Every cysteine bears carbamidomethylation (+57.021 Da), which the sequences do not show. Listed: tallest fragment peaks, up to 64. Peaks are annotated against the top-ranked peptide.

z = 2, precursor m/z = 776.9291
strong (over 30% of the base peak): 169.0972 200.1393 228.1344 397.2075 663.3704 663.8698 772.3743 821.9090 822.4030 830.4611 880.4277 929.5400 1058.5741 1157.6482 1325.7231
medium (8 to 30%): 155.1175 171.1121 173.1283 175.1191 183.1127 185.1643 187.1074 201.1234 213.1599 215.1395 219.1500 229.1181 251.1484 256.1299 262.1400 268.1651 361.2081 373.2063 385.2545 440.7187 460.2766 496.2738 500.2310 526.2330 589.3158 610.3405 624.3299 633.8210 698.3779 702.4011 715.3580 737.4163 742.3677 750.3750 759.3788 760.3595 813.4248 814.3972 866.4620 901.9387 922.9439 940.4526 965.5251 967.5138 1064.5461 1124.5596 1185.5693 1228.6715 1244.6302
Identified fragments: y(2) +DK at 262.1400 | y(3) +V at 361.2081 | y(4) +V at 460.2766 | y(5) +E at 589.3158 | y(6) +L at 702.4011 | y(7) +Q at 830.4611 | y(8) +V at 929.5400 | y(9) +E at 1058.5741 | y(10) +V at 1157.6482 | y(11) +A at 1228.6715 | y(12) +P at 1325.7231 | y(12)++ at 663.3704 | b(2) +NL at 228.1344 | b(6) at 624.3299 | y(7)-NH3 at 813.4248 | a(2) at 200.1393 | PAV internal at 268.1651 | PAVE internal at 397.2075 | PAVEV internal at 496.2738 | y(12)++ 13C at 663.8698
Sequence: NLPAVEVQLEVVDK (prob. 99%)
Molecular formula: C69H117N17O23
Monoisotopic mass: 1551.8508 Da
Matched intensity: 49%
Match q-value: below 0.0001
Protein: Uncharacterized protein aq_1176 (aq_1176, O67237)
Protein's organism: Aquifex aeolicus
Observed mass: 1551.844 Da

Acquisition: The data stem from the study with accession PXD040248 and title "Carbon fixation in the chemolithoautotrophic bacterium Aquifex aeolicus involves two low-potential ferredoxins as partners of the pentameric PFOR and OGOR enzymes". The sample originates from Aquifex aeolicus. Digested with trypsin. The spectra come from Q Exactive, and fragmentation was by HCD.